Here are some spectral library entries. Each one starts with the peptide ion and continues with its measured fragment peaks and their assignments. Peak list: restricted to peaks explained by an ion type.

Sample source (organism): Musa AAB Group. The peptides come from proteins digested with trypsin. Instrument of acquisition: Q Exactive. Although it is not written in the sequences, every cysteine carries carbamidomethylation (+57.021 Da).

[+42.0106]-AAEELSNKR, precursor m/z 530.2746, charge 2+
102.055 [33] immonium E
112.087 [4] immonium R-NH3
157.097 [5] a2
173.092 [20] internal-AE-CO
185.092 [100] b2
201.088 [79] internal-AE
241.081 [5] internal-EE-H2O
259.092 [19] internal-EE
286.140 [6] a3
303.213 [11] y2
309.189 [7] y5++
314.134 [52] b3
330.131 [28] internal-AEE
364.705 [14] y6-H2O++
373.711 [21] y6++
417.256 [12] y3
429.227 [25] y7-H2O++
438.232 [29] y7++
443.178 [26] b4
464.746 [4] y8-H2O++
473.750 [65] y8++
487.261 [5] y4-NH3
504.288 [71] y4
521.269 [10] precursor-H2O++
556.259 [5] b5
617.372 [65] y5
728.403 [6] y6-H2O
729.394 [6] y6-NH3
746.414 [69] y6
857.445 [5] y7-H2O
875.456 [33] y7
946.492 [12] y8
ID confidence: near certain

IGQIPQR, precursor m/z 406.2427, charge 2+
70.066 [20] immonium P
86.097 [100] immonium L/I
143.117 [4] a2
171.112 [8] b2
175.119 [12] y1
186.087 [4] internal-GQ
271.177 [3] a3
299.170 [18] b3
383.203 [2] y3-NH3
384.260 [2] a4
400.230 [29] y3
412.256 [1] b4
513.314 [8] y4
641.375 [4] y5
681.362 [2] y6-NH3
698.397 [14] y6
ID confidence: near certain

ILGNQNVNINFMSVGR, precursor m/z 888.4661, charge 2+
175.120 [14] y1
199.180 [30] a2
228.134 [10] internal-NI
232.140 [36] y2
331.208 [10] y3
398.239 [9] b4
413.215 [12] internal-LGNQ
418.240 [35] y4
526.300 [11] b5
549.281 [22] y5
623.312 [8] b6-NH3
696.349 [19] y6
722.379 [10] b7-NH3
810.391 [60] y7
923.474 [26] y8
1020.501 [11] y9-NH3
1037.519 [100] y9
1136.590 [37] y10
1250.630 [43] y11
1378.690 [12] y12
1549.758 [26] y14
ID confidence: near certain

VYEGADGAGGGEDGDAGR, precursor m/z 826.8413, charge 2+
136.075 [34] immonium Y
175.119 [3] y1
232.141 [6] y2
235.144 [69] a2
240.098 [2] internal-EGA-H2O
244.091 [3] internal-GAD
258.109 [4] internal-EGA
263.139 [44] b2
265.118 [3] internal-YE-CO
293.114 [11] internal-YE
303.177 [36] y3
350.134 [5] internal-YEG
373.136 [5] internal-EGAD
392.180 [5] b3
421.172 [13] internal-YEGA
475.225 [24] y5
590.254 [15] y6
635.263 [6] b6
695.779 [7] y16++
719.292 [4] y7
763.317 [4] b8
776.318 [20] y8
818.328 [5] precursor-NH3++
833.337 [27] y9
890.361 [100] y10
961.395 [22] y11
1018.416 [63] y12
1133.450 [40] y13
1204.472 [11] y14
1261.500 [32] y15
1372.524 [4] y16-H2O
1390.536 [20] y16
ID confidence: near certain

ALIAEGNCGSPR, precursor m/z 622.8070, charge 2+
86.096 [100] immonium L/I
102.055 [14] immonium E
157.133 [38] a2
175.118 [13] y1
185.128 [58] b2
298.211 [22] b3
314.170 [5] internal-IAE
369.250 [6] b4
416.224 [7] y4
690.293 [6] y6
747.317 [30] y7
876.360 [27] y8
947.396 [44] y9
1060.484 [9] y10
ID confidence: near certain

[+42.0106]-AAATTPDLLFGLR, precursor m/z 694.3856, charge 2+
114.055 [6] b1
120.081 [30] immonium F
157.097 [5] a2
175.119 [15] y1
185.092 [100] b2
226.117 [28] internal-AAT-H2O
228.134 [16] a3
244.127 [4] internal-AAT
256.128 [38] b3
339.166 [37] b4-H2O
357.173 [5] b4
440.214 [16] b5-H2O
465.774 [5] y8++
492.292 [5] y4
586.320 [8] internal-PDLLF
718.455 [20] y6
833.482 [5] y7
930.541 [78] y8
ID confidence: near certain